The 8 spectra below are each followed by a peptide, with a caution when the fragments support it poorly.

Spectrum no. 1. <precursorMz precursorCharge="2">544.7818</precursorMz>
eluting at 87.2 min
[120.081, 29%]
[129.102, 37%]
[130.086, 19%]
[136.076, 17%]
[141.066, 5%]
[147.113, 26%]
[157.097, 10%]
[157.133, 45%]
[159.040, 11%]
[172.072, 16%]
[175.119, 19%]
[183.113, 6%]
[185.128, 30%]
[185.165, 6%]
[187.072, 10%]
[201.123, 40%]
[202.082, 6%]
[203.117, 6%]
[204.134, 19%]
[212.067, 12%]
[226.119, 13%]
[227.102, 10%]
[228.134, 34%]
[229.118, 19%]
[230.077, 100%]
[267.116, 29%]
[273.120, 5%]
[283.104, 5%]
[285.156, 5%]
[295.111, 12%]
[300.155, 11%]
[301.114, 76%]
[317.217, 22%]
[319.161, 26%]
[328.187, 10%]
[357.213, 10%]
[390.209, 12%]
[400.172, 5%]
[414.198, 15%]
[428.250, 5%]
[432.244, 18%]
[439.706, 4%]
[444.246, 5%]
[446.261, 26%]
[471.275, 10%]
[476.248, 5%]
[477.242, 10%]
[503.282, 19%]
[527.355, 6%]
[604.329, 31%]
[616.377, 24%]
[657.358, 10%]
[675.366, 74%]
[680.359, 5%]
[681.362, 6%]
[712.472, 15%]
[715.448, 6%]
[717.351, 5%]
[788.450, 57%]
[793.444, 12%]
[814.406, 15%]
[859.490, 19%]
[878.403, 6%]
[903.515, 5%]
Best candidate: [+43.0058]-DAALATALGDK
ID confidence: 85%
Peak labels:
129.102	y1-H2O
130.086	y1-NH3
147.113	y1
157.133	int AL-CO
159.040	b1
185.128	int AL
202.082	a2
212.067	b2-H2O
230.077	b2
273.120	a3
283.104	b3-H2O
301.114	b3
319.161	y3
357.213	int ALAT
414.198	b4
432.244	y4
503.282	y5
604.329	y6
657.358	y7-H2O
675.366	y7
788.450	y8
859.490	y9

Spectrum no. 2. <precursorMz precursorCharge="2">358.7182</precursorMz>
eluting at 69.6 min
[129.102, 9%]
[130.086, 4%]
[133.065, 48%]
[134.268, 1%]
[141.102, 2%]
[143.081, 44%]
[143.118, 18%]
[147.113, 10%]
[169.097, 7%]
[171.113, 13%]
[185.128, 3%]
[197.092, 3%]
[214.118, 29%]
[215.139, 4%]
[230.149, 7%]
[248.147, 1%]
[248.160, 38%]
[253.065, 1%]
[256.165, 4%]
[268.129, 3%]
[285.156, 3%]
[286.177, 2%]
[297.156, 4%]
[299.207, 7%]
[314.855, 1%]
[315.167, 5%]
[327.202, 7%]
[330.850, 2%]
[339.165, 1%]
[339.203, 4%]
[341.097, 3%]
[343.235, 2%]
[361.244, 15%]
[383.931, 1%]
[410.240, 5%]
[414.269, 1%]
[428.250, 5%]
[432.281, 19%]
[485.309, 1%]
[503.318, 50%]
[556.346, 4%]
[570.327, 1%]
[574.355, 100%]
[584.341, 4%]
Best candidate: [+43.0058]-VAAALTK
ID confidence: 80%
Peak labels:
129.102	y1-H2O
130.086	y1-NH3
143.081	b1
147.113	y1
185.128	int AL
214.118	b2
215.139	int LT
230.149	y2-H2O
248.160	y2
256.165	int AAL
285.156	b3
286.177	int ALT
327.202	int AAAL
343.235	y3-H2O
361.244	y3
414.269	y4-H2O
432.281	y4
485.309	y5-H2O
503.318	y5
556.346	y6-H2O
570.327	b6
574.355	y6

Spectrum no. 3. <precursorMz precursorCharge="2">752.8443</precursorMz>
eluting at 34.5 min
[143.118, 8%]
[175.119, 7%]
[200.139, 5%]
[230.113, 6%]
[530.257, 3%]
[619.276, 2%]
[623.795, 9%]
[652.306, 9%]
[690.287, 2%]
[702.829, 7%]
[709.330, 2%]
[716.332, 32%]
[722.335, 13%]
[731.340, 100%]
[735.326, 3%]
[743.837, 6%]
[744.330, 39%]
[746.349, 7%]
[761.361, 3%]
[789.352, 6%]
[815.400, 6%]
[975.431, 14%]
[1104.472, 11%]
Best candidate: [+57.0215]-GTGKEC[+57.0215]VPNSNER
ID confidence: 65%
Peak labels:
175.119	y1
530.257	b5
619.276	y5
690.287	b6
716.332	y6
743.837	prec-H2O 2+
744.330	prec-NH3 2+
761.361	a7
789.352	b7
815.400	y7
975.431	y8
1104.472	y9

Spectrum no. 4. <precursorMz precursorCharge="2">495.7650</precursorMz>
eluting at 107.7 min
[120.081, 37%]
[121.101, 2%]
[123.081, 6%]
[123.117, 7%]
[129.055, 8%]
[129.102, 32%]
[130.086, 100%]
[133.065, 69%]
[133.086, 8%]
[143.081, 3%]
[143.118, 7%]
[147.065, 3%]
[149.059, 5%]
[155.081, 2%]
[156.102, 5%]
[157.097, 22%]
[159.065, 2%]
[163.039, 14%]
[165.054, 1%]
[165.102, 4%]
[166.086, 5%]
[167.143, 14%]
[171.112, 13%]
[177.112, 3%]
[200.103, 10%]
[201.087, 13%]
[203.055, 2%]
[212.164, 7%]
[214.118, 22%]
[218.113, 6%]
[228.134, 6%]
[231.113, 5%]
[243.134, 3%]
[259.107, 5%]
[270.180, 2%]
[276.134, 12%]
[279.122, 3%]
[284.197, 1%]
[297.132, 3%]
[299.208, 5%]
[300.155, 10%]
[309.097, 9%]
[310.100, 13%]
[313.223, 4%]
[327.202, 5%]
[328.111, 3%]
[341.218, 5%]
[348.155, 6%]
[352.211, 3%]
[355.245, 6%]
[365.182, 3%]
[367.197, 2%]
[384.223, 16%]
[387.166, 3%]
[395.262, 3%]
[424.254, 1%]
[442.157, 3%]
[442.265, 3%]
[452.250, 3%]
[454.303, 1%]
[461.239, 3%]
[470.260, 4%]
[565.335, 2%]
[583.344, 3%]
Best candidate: [+43.0058]-LGLGLEFQA
ID confidence: 90%
Peak labels:
120.081	imm F
129.102	a1
157.097	b1
200.103	y2-H2O
201.087	y2-NH3
214.118	b2
218.113	y2
228.134	int GLG
284.197	int LGL
299.208	a3
300.155	int GLE
327.202	b3
341.218	int GLGL
348.155	y3-NH3
365.182	y3
384.223	b4

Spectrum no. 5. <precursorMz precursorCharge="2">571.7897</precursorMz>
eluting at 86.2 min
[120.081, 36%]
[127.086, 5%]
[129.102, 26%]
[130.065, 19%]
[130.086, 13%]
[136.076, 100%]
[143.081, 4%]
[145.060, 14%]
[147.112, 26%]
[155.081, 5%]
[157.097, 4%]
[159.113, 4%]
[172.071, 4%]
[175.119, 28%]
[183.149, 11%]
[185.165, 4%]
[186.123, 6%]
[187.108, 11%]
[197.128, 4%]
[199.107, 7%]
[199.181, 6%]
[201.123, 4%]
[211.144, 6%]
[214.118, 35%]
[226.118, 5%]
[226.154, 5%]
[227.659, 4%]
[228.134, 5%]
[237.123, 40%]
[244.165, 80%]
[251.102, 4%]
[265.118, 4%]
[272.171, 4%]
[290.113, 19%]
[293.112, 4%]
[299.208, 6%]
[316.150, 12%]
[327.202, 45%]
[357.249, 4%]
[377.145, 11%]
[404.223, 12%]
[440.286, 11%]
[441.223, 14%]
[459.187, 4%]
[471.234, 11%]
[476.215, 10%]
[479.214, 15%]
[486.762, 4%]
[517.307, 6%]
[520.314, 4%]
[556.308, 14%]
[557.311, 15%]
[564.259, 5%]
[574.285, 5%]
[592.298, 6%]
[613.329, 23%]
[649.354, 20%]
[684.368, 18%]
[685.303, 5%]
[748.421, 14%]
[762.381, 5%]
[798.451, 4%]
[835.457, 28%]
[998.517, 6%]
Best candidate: [+43.0058]-TYSVEYLPK
ID confidence: 90%
Peak labels:
129.102	y1-H2O
130.086	y1-NH3
136.076	imm Y
145.060	b1
147.112	y1
226.154	y2-H2O
244.165	y2
290.113	b2-H2O
316.150	int SVE
357.249	y3
377.145	b3-H2O
476.215	b4-H2O
479.214	int YSVE
520.314	y4
649.354	y5
748.421	y6
835.457	y7
998.517	y8

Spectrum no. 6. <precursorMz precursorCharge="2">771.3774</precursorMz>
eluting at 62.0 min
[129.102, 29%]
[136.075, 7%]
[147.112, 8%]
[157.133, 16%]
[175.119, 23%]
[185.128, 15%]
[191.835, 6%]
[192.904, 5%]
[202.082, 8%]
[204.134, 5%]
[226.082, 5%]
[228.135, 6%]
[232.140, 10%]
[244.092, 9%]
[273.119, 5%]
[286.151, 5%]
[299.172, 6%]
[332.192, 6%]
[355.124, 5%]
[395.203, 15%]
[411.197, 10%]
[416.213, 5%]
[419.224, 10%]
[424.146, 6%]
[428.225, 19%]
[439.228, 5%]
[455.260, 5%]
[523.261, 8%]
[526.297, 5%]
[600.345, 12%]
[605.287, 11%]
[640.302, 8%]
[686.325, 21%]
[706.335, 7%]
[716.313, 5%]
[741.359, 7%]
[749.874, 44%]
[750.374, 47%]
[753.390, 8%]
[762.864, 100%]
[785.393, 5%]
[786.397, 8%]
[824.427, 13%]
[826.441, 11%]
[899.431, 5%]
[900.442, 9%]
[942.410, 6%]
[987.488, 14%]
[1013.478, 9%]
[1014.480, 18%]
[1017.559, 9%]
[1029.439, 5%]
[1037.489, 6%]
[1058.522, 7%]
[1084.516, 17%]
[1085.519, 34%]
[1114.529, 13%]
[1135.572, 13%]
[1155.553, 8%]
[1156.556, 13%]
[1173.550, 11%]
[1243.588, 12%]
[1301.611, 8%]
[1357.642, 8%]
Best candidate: [+43.0058]-RLDQC[+57.0215]PESPLQR
ID confidence: 30%
Peak labels:
175.119	y1
286.151	y2-NH3
411.197	b3-NH3
428.225	b3
600.345	y5
716.313	b5
762.864	prec-NH3 2+
826.441	y7
942.410	b7
1029.439	b8
1114.529	y9

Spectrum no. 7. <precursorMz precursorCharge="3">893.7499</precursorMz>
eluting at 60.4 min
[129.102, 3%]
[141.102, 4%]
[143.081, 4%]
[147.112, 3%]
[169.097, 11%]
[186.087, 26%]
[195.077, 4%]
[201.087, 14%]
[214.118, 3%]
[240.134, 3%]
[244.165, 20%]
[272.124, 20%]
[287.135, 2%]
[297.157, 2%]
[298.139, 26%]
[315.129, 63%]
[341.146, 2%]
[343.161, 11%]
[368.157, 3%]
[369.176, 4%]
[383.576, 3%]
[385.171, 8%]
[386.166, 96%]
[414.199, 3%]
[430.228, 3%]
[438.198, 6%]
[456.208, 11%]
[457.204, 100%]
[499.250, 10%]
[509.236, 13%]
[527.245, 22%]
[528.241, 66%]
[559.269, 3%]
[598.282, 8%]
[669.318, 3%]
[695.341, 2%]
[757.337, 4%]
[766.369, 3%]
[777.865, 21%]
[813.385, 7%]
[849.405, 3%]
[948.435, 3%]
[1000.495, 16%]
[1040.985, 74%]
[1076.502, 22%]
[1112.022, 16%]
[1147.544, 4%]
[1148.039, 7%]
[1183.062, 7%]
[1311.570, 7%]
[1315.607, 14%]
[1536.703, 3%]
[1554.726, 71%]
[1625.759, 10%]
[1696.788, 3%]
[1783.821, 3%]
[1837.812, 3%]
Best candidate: [+43.0058]-AAEAAAAPAESAAPAAGEEPSKEEGEPK
ID confidence: 90%
Peak labels:
129.102	y1-H2O
141.102	int AP-CO
143.081	int AA
147.112	y1
169.097	int AP
186.087	b2
201.087	int AE
214.118	int AAA
240.134	int AAP
244.165	y2
272.124	int AEA
287.135	a3
297.157	int PAAG
298.139	int PAE
315.129	b3
343.161	int AEAA
368.157	b4-H2O
369.176	int APAE
385.171	int PAES
386.166	b4
430.228	y4
456.208	int PAESA
457.204	b5
527.245	int PAESAA
528.241	b6
559.269	y5
777.865	y15 2+
813.385	y16 2+
948.435	y19-NH3 2+
1000.495	y9
1040.985	y21 2+
1076.502	y22 2+
1112.022	y23 2+
1147.544	y24 2+
1148.039	y24 2+ iso1
1183.062	y25 2+
1315.607	y12
1536.703	y15-H2O
1554.726	y15
1625.759	y16
1696.788	y17
1783.821	y18

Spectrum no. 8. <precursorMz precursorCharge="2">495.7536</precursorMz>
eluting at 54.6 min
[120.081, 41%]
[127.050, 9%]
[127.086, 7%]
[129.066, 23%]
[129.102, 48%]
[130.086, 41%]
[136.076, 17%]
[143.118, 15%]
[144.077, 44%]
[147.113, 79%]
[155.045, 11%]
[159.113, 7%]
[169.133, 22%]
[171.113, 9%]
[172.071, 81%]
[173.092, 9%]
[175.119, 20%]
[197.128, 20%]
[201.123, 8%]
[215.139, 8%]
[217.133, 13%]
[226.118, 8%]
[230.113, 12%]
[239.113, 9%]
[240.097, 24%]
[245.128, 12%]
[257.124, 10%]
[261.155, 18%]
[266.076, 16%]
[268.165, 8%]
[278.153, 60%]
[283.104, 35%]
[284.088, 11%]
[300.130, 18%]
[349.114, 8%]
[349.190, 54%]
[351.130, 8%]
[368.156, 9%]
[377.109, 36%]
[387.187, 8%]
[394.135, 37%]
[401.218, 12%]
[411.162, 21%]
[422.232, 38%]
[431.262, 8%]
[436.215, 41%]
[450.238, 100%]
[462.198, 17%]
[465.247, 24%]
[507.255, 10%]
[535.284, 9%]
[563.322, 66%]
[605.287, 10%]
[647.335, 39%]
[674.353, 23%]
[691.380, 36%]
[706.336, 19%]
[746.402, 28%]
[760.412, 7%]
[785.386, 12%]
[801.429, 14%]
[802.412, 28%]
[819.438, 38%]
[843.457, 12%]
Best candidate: [+43.0058]-QQQLTAMK
ID confidence: 85%
Peak labels:
129.102	y1-H2O
130.086	y1-NH3
144.077	a1
147.113	y1
172.071	b1
173.092	int TA
197.128	int LT-H2O
215.139	int LT
257.124	int QQ
278.153	y2
283.104	b2-NH3
300.130	b2
349.190	y3
401.218	y7-H2O 2+
411.162	b3-NH3
450.238	y4
563.322	y5
674.353	y6-NH3
691.380	y6
801.429	y7-H2O
802.412	y7-NH3
819.438	y7

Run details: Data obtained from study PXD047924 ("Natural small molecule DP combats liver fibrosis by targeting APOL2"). Species sampled: Homo sapiens. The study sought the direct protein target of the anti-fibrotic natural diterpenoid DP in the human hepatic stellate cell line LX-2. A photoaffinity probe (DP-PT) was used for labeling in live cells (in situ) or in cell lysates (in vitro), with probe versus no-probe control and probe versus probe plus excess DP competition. Experimental condition: strain: LX-2; material: hepatic stellate cells (live-cell labeling); comparison: 10 µM DP-PT probe versus no-probe control. Digestion enzyme: trypsin. Fragment spectra were generated by HCD and measured on Q Exactive.